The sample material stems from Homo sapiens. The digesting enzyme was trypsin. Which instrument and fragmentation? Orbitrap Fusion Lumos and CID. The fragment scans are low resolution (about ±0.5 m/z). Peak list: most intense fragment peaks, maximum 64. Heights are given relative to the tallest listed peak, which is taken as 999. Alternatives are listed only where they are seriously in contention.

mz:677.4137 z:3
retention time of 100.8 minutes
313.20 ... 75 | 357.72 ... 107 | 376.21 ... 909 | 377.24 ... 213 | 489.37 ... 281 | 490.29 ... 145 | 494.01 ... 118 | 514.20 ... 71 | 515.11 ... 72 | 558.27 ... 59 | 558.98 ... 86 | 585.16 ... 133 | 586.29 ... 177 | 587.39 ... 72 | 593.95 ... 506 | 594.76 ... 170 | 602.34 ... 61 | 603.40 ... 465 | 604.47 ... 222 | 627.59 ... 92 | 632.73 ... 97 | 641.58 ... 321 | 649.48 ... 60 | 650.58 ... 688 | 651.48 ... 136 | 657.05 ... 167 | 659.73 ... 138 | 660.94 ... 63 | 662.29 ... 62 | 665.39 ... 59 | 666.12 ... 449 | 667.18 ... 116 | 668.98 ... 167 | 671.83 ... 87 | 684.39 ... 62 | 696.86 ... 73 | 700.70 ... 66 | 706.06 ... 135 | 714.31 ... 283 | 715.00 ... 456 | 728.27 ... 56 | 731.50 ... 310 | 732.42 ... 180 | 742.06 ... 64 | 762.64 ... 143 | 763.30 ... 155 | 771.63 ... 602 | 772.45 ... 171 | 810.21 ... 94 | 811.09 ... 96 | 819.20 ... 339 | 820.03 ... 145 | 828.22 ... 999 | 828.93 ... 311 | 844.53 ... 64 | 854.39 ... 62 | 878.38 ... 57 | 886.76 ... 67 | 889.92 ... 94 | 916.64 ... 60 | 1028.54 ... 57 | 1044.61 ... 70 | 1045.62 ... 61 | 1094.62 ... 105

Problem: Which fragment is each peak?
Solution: 376.21 [y1], 489.37 [y2], 603.40 [y3], 731.50 [y4], 844.53 [y5], 1044.61 [y7], 666.12 [y10²⁺], 586.29 [b3], 494.01 [b7²⁺], 593.95 [b9²⁺], 650.58 [b10²⁺], 771.63 [b12²⁺], 828.22 [b13²⁺], 641.58 [b10-H2O²⁺], 762.64 [b12-H2O²⁺], 819.20 [b13-H2O²⁺], 377.24 [y1 isotope], 587.39 [b3 isotope], 604.47 [y3 isotope], 732.42 [y4 isotope]

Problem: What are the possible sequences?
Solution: IK[+229.1629]DLSTVEALQNLK[+229.1629]
Match confidence: 0.99
Lower-ranked matches: none close

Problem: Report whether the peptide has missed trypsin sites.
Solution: The count is 1, after K2.

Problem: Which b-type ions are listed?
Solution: b3, b7, b9, b10, b12 and b13.

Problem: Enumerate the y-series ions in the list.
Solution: y1, y2, y3, y4, y5, y7 and y10.

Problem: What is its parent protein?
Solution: Acidic leucine-rich nuclear phosphoprotein 32 family member E (ANP32E, Q9BTT0), residues 100 to 113.